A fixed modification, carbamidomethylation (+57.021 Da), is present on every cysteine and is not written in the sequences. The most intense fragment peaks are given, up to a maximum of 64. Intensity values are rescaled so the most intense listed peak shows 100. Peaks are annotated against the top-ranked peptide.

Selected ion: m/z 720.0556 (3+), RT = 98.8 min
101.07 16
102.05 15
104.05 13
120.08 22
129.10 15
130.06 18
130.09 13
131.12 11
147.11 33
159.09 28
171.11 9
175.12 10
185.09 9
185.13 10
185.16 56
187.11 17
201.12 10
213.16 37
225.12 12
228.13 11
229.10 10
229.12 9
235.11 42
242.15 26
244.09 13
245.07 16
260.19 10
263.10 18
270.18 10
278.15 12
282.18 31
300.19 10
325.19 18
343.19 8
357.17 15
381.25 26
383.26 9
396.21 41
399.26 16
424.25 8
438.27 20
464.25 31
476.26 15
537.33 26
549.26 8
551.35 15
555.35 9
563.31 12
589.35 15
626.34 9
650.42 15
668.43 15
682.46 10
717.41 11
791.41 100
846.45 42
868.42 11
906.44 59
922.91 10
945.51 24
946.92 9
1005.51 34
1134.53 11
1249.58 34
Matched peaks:
- 101.07: imm. Q
- 102.05: imm. E
- 104.05: imm. M
- 129.10: y1-18
- 130.09: y1-17
- 147.11: y1
- 171.11: GI internal
- 185.16: a2
- 187.11: SV internal
- 201.12: LS internal
- 213.16: b2
- 229.10: PM internal
- 229.12: EV internal
- 242.15: LQ internal
- 244.09: QD internal
- 245.07: DE internal
- 270.18: VGI internal
- 278.15: y2
- 282.18: b3-18
- 300.19: b3
- 343.19: SVVG internal
- 357.17: LQD internal
- 381.25: b4-18
- 383.26: VGIL internal
- 396.21: y7^2+
- 399.26: b4
- 464.25: y4
- 537.33: b6-18
- 555.35: b6
- 563.31: y5
- 650.42: b7-18
- 668.43: b7
- 791.41: y7
- 906.44: y8
- 1005.51: y9
- 1134.53: y10
- 1249.58: y11
Sequence: VLSVVGILQDEVDPMVSVMK (0.99)
Error: +1.1 ppm; Protein: AAA+ ATPase domain-containing protein (AXG93_1952s1040, A0A176WL91); Location: 160-179; Species: Marchantia polymorpha; Neutral mass: 2157.145 Da

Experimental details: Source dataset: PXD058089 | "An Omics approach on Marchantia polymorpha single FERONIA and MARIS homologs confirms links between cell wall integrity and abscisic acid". Derived from Marchantia polymorpha. Recorded for this sample: run type: fraction series; material: thallus with rhizoids; pooled conditions: Tak-1, Tak-2, Mpfer-1, Mpmri-1; extract: strong cation exchange fractionation; fraction: SCX fraction 7. Digestion of the proteins employed trypsin. Mass spectrometer Q Exactive Plus, fragmentation HCD.